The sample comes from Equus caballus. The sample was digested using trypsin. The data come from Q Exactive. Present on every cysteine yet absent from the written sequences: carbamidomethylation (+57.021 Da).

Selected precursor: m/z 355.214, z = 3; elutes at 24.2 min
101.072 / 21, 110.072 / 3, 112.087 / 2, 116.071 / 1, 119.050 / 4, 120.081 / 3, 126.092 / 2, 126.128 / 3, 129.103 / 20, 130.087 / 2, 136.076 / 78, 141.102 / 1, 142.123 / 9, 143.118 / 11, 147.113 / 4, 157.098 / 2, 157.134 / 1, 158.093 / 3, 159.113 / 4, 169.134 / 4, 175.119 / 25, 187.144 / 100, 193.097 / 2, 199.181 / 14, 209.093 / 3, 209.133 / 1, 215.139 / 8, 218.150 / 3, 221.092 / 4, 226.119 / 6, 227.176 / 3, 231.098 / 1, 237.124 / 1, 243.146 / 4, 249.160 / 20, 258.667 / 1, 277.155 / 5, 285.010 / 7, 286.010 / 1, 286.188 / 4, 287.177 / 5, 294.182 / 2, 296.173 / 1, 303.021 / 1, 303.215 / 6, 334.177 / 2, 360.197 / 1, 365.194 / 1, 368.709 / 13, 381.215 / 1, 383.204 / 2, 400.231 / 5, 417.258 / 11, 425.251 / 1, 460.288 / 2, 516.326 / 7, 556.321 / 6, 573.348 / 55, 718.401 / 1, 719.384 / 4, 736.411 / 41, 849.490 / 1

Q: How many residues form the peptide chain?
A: 9 amino acid residues.

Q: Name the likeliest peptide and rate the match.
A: TLIYGVNKR
Chance of being right: 99%
Lower-ranked matches: n/a

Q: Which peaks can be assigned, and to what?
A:
175.12 → y1
303.22 → y2
417.26 → y3
209.13 → y3 2+
516.33 → y4
258.67 → y4 2+
573.35 → y5
287.18 → y5 2+
736.41 → y6
368.71 → y6 2+
849.49 → y7
425.25 → y7 2+
215.14 → b2
158.09 → y1-NH3
286.19 → y2-NH3
400.23 → y3-NH3
556.32 → y5-NH3
719.38 → y6-NH3
360.20 → y6-NH3 2+
187.14 → a2
129.10 → internal GV-CO
157.10 → internal GV
193.10 → internal YG-CO
199.18 → internal LI-CO
221.09 → internal YG
227.18 → internal LI
243.15 → internal NK
249.16 → internal IY-CO
277.16 → internal IY
334.18 → internal IYG
112.09 → imm R-NH3
136.08 → imm Y

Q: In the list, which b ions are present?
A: b2.

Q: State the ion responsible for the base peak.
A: Ion a2 is the peak at m/z 187.144: the first 2 residues (TL), charge 1+, minus CO.